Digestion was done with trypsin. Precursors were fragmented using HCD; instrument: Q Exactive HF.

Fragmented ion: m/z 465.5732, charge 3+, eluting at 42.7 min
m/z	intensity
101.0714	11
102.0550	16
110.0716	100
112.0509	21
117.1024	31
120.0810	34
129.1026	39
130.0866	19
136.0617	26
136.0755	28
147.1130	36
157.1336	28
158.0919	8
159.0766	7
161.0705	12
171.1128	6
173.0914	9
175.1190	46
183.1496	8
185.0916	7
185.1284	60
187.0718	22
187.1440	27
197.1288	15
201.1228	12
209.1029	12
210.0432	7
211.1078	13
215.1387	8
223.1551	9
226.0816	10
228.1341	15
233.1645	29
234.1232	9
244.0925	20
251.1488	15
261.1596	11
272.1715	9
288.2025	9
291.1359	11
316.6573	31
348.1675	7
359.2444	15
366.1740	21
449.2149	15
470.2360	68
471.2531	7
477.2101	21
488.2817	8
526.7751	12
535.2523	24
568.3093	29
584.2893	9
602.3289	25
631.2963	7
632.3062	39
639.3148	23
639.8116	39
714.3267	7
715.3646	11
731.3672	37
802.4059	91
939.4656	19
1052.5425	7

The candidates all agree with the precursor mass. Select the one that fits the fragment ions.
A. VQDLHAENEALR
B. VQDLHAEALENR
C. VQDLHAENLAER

Candidate A: VQDLHAENEALR.

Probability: 0.99
Explained peaks:
110.0716: Imm-H
802.4059: y7
470.2360: y8++
175.1190: y1
639.8116: y11-NH3++
731.3672: y6
602.3289: y5
639.3148: y11-H2O++
366.1740: internal-DLH
939.4656: y8
102.0550: Imm-E
228.1341: b2
359.2444: y3
211.1078: b2-NH3
526.7751: y9++
101.0714: Imm-Q
584.2893: y10++
288.2025: y2
158.0919: y1-NH3
488.2817: y4
471.2531: y4-NH3
1052.5425: y9